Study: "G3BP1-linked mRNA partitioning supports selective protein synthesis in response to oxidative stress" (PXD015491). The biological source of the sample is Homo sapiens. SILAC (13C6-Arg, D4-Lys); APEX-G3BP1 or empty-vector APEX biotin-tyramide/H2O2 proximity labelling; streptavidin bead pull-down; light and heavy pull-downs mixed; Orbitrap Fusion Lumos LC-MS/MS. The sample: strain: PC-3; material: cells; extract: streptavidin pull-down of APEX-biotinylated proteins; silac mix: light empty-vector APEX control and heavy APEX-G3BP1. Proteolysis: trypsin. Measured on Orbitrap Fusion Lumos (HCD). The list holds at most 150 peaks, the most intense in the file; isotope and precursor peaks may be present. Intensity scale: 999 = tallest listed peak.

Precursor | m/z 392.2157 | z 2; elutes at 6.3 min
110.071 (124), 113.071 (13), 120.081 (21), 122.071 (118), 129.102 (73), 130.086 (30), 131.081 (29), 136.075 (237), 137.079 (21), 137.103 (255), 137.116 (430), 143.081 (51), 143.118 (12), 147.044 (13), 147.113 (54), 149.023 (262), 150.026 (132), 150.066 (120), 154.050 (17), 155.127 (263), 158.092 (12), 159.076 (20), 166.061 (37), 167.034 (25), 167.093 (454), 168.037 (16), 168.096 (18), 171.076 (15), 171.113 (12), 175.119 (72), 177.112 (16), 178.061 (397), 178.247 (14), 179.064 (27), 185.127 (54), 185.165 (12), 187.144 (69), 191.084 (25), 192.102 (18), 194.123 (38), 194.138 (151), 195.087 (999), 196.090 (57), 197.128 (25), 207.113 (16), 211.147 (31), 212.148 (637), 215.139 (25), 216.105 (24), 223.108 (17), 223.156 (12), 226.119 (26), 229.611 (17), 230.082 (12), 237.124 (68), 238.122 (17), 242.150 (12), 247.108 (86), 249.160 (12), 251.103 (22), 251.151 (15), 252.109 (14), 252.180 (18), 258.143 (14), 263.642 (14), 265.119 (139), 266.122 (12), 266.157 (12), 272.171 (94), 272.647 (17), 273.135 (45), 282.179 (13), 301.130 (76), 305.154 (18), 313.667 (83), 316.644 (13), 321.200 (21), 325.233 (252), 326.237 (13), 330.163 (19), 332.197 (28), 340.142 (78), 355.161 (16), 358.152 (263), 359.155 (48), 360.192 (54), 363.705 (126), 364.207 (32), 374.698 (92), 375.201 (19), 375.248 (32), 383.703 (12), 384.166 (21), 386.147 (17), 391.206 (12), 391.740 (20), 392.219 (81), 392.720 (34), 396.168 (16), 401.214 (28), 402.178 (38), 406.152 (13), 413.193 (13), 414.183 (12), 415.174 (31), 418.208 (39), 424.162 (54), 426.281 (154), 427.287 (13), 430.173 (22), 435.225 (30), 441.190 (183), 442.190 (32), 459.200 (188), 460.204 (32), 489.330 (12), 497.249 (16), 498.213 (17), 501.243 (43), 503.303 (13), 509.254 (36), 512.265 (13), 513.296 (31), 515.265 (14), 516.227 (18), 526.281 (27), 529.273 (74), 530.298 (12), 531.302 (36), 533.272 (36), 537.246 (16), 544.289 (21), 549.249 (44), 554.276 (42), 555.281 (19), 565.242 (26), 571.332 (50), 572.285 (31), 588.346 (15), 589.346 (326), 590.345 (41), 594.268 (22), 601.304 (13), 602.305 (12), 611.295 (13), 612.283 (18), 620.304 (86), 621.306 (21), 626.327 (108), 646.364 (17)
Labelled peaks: y1 (155.127) | y2 (212.148) | y3 (325.233) | y4 (426.281) | y5 (589.346) | y6²⁺ (363.705) | b2 (195.087) | b3 (358.152) | b4 (459.200) | b5 (572.285) | y1-H2O (137.116) | y2-H2O (194.138) | y5-H2O (571.332) | b3-H2O (340.142) | b4-H2O (441.190) | b5-H2O (554.276) | b6-H2O (611.295) | a2 (167.093) | a5 (544.289) | precursor-NH3²⁺ (383.703) | precursor²⁺ (392.219) | int(IG-CO) (143.118) | int(IG) (171.113) | int(TI-CO) (187.144) | int(TI-H2O) (197.128) | int(TI) (215.139) | int(YT-CO) (237.124) | int(YT-H2O) (247.108) | int(YT) (265.119) | int(HY-CO) (273.135) | int(HY) (301.130) | int(HYT-H2O) (384.166) | int(HYT) (402.178) | int(YTIG) (435.225) | int(HYTI) (515.265) | imm(H) (110.071) | imm(Y) (136.075) | imm(Y) iso1 (137.079) | a2 iso1 (168.096) | b2 iso1 (196.090) | int(YT) iso1 (266.122) | y3 iso1 (326.237) | b3 iso1 (359.155) | y6²⁺ iso1 (364.207) | precursor²⁺ iso1 (392.720) | y4 iso1 (427.287) | b4-H2O iso1 (442.190) | b4 iso1 (460.204) | b5-H2O iso1 (555.281) | y5 iso1 (590.345)
Candidate: GHYTIGK[+8.0142] (confident, 99%)
PTMs: a heavy SILAC label on K7
Elemental formula: C29[13C]6H54N8[15N]2O10
Calculated monoisotopic mass: 782.4166 Da
Precursor error: +0.3 ppm
Matched intensity: 61%
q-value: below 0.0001
Precursor neutral mass: 782.417 Da
Residues the ladder does not order: none